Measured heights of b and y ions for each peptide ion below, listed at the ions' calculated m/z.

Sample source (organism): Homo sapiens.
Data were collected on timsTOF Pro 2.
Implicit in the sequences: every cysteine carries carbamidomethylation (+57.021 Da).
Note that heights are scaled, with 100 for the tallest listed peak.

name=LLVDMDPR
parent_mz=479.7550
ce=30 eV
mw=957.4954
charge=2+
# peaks
272.172: 52.5 <y2>
387.199: 54.7 <y3>
518.239: 46.7 <y4>
633.266: 38.7 <y5>
732.334: 100.0 <y6>
845.419: 48.2 <y7>

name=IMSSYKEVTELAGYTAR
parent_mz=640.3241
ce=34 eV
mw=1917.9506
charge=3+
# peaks
332.164: 13.3 <b3>
347.204: 27.8 <y3>
510.267: 52.2 <y4>
567.289: 100.0 <y5>
638.326: 66.1 <y6>
669.357: 30.6 <y12++>
751.410: 52.8 <y7>
837.920: 5.6 <y15++>
839.397: 30.6 <b7>
880.452: 32.8 <y8>
903.441: 58.3 <y16++>
938.465: 13.3 <b8>
981.500: 15.0 <y9>
1080.568: 34.4 <y10>
1168.555: 10.0 <b10>
1209.611: 36.7 <y11>
1337.706: 29.4 <y12>

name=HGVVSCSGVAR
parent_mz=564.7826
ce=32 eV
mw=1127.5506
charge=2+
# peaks
294.156: 71.0 <b3>
736.341: 61.9 <y7>
835.409: 79.0 <y8>
883.409: 100.0 <b9>
934.477: 61.9 <y9>
991.499: 71.0 <y10>

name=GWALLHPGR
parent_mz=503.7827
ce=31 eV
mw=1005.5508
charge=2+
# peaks
244.108: 64.1 <b2>
315.145: 79.0 <b3>
329.193: 56.9 <y3>
428.229: 24.9 <b4>
466.252: 62.7 <y4>
541.313: 45.5 <b5>
579.336: 94.2 <y5>
678.372: 22.5 <b6>
692.420: 100.0 <y6>
763.457: 59.8 <y7>